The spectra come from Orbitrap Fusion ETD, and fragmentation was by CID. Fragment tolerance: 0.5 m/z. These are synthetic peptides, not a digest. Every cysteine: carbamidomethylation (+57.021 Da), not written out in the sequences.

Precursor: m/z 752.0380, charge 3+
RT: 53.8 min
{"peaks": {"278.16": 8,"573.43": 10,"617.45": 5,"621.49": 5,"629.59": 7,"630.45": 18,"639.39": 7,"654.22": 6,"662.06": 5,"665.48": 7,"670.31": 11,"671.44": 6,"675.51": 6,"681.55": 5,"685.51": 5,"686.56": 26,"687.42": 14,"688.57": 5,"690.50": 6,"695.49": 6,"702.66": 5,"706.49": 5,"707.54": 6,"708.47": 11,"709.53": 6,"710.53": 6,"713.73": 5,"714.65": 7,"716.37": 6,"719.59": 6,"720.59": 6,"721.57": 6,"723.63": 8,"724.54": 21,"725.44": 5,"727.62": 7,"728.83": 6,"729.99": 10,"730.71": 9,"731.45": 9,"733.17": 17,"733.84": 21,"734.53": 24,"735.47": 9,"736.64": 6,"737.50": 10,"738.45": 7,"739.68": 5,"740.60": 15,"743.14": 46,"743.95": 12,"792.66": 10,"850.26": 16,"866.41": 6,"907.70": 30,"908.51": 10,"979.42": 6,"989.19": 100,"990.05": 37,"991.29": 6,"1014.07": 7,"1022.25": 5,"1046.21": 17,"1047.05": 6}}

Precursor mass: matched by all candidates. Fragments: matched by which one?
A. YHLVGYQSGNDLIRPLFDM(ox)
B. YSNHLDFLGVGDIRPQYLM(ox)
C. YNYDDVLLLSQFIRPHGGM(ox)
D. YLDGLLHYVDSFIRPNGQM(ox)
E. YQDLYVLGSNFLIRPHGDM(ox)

Option C. Matching the b and y ions to the spectrum gives 6 for A, 6 for B, 12 for C, 4 for D and 2 for E.

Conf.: 99%
Fragment ions:
670.31: y6
573.43: y10^2
686.56: y12^2
743.14: y13^2
792.66: y14^2
850.26: y15^2
907.70: y16^2
989.19: y17^2
1046.21: y18^2
278.16: b2
866.41: b7-NH3